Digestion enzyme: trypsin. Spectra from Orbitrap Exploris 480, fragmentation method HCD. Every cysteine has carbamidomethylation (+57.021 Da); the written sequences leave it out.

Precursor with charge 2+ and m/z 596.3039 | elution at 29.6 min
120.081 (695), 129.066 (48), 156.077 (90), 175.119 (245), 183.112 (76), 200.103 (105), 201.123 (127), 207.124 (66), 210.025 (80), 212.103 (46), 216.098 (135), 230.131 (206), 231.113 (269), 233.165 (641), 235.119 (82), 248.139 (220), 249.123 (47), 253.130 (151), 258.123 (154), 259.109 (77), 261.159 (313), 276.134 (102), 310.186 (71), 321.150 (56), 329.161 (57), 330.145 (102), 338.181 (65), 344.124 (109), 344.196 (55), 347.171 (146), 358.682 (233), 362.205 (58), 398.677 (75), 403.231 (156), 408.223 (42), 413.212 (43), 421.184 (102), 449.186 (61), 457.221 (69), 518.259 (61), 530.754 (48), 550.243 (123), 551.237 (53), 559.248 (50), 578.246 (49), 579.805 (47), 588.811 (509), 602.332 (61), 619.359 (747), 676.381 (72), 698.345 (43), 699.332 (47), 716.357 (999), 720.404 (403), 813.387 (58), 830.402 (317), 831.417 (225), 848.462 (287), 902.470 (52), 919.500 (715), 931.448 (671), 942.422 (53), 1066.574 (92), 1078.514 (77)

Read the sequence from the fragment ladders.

Converting the precursor at m/z 596.3039 (2+) to neutral mass gives 1190.593 Da.

Reading the y ions from the C-terminus, with water plus a proton (19.018) as the start:
y1 175.119: +156.101 = R
y3 403.231: +228.112 = a gap that fits D + L/I, or E + V, or M + P (order open)
y4 518.259: +115.028 = D
y6 716.357: +198.098 = a gap that fits P + T (order open)
y7 830.402: +114.045 = N
y8 931.448: +101.046 = T
y9 1078.514: +147.066 = F
Subtract the last y ion from the whole peptide (MH+): 113.09 = L/I

b series, N-terminal end first, starting from the mass of a proton (1.007):
b2 261.159: +260.152 = a gap that fits F + L/I (order open)
b3 362.205: +101.046 = T

That gives LFTN(198.098 Da)D(228.112 Da)R; these steps do not settle the rest. Any L could be I.

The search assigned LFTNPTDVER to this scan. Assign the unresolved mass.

198.098: PT, 198.100 by calculation
228.112: VE, 228.111 by calculation
Peptide mass: 1190.593 Da (calculated).

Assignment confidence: firm
Explained peaks: 120.081 = Imm-F | 175.119 = y1+ | 212.103 = internal NP | 216.098 = internal TN | 231.113 = internal FT-H2O | 233.165 = a2+ | 249.123 = internal FT | 261.159 = b2+ | 344.196 = b3-H2O+ | 358.682 = y6++ | 362.205 = b3+ | 403.231 = y3+ | 457.221 = y8-H2O++ | 518.259 = y4+ | 530.754 = y9-H2O++ | 698.345 = y6-H2O+ | 699.332 = y6-NH3+ | 716.357 = y6+ | 830.402 = y7+ | 931.448 = y8+ | 1078.514 = y9+